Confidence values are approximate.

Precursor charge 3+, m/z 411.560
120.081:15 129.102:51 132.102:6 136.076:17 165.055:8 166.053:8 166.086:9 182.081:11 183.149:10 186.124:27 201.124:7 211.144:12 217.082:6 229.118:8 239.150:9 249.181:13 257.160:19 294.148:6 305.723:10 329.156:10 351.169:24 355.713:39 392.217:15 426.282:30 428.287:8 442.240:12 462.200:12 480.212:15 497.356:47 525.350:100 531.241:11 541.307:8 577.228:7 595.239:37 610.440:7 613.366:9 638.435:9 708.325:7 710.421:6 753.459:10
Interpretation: VRIGVLDEGKM[Oxidation]
Probability: 0.99
Not ruled out: none
Modified residues: oxidation on M11; Chemical formula: C52H93N15O17S; Calculated monoisotopic mass: 1231.6595 Da; Share of listed intensity explained: 58%; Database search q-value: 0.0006; Source protein: Small ribosomal subunit protein uS4 (RPS9, P46781); Location: 82-92; Organism: Homo sapiens; Peptide ends: one end was not made by the enzyme
Marked peaks:
120.081,b2-NH3^2
166.053,y1
186.124,int GK
201.124,int LD-CO
229.118,int LD
239.150,b2-NH3
294.148,y2
351.169,y3
426.282,b4
462.200,y4-H2O
480.212,y4
497.356,a5
525.350,b5
531.241,y5-CH4SO
577.228,y5-H2O
595.239,y5
610.440,a6
638.435,b6
708.325,y6
753.459,b7

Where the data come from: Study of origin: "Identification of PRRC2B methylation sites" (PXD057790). The biological material was derived from Homo sapiens. Sample conditions: strain: HEK 293T; extract: chymotrypsin digest. Digestion was done with chymotrypsin. Spectra were recorded on Q Exactive using HCD fragmentation.